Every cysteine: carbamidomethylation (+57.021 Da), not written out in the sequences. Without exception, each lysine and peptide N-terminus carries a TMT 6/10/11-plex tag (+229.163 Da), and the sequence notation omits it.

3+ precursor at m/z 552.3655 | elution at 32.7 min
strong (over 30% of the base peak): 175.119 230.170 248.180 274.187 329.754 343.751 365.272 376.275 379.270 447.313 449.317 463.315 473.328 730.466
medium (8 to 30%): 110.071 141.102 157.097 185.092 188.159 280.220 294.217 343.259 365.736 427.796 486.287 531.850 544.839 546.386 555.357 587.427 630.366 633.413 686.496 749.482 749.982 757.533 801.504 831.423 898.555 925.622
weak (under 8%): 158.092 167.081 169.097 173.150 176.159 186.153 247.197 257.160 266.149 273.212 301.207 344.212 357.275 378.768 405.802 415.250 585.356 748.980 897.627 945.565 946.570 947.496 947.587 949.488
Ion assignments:
- 230.170: intact tag
- 266.149: PAP internal
- 294.217: b1²⁺
- 343.751: b2²⁺
- 365.736: y5²⁺
- 376.275: y1
- 379.270: b3²⁺
- 427.796: b4²⁺
- 447.313: y2
- 463.315: b5²⁺
- 546.386: y3
- 555.357: b7²⁺
- 587.427: b1
- 633.413: y4
- 686.496: b2
- 730.466: y5
- 757.533: b3
- 801.504: y6
- 897.627: a5
- 898.555: y7
- 925.622: b5
Match: KVAPAPSVAK
How sure: secure
Mods: only the fixed ones | Chemical formula: C68[13C]12H138N15[15N]3O18 | Precursor error: -0.2 ppm | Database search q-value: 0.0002 | Protein match: 60S ribosomal protein L7a (RPL7A, A0A669DAF1) | Location: 26-35 | Taxon: Oreochromis niloticus

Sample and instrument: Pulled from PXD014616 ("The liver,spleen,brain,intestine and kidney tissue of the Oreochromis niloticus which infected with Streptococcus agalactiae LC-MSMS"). Biological source: Oreochromis niloticus niloticus. Sample details: fraction: 10. Protein cleavage by trypsin. Setup: Q Exactive, HCD.